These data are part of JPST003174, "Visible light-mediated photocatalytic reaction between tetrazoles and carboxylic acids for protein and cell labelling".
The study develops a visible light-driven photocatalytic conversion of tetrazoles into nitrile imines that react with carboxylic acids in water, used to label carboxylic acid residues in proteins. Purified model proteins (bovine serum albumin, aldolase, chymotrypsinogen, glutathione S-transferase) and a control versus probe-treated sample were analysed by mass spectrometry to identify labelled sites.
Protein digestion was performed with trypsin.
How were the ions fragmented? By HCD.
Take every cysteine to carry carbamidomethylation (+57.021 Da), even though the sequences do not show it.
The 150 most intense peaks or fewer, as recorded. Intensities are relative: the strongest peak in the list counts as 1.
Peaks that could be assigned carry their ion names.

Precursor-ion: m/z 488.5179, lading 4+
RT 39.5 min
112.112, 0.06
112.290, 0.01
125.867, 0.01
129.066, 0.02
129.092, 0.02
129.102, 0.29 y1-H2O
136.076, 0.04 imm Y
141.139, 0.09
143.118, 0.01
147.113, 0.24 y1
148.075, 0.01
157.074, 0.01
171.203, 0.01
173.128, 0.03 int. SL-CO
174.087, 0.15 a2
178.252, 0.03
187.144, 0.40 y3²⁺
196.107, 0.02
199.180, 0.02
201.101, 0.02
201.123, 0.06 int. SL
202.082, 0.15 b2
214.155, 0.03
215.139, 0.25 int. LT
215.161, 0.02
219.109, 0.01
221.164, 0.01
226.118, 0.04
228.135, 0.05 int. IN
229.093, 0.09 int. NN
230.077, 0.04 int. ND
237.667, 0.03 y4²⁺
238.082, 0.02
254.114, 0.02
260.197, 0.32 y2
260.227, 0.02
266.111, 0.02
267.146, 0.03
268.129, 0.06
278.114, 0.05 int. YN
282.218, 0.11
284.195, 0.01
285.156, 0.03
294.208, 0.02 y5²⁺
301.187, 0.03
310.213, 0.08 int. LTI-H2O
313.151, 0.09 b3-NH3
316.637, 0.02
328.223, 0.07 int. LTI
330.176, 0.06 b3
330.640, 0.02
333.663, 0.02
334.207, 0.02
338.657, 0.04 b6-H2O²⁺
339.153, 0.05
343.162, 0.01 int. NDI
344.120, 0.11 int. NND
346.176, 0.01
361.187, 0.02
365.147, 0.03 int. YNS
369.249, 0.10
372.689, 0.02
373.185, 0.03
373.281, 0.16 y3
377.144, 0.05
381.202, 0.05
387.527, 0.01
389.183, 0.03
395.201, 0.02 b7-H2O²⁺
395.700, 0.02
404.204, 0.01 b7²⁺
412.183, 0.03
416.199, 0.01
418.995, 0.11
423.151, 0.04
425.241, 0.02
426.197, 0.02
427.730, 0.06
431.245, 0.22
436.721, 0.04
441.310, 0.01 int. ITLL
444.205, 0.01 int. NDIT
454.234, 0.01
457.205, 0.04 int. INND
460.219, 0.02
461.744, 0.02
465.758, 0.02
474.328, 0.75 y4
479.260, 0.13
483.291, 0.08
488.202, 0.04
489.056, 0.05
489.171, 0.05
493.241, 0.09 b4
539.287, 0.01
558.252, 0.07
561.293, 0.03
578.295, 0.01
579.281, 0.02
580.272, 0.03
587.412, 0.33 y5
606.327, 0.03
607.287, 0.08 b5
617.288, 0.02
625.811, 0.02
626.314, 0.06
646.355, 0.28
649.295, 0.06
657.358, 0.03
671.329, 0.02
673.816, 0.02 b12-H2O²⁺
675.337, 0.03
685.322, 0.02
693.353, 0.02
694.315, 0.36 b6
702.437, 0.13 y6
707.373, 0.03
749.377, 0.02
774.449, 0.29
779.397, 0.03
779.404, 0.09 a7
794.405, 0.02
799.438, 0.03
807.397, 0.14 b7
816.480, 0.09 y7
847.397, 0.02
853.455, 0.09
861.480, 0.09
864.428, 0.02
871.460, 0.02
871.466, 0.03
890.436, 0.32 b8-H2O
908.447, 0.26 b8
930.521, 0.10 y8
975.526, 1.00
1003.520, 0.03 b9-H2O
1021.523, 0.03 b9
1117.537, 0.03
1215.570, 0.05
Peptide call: NSKYNSLTINNDITLLK
Conf.: 99%
Modifications: none | Monoisotopic mass: 1950.0422 Da | Share of listed intensity explained: 55% | Backbone bonds with an ion: 15 of 16 | Order not shown by the fragments: N1-S2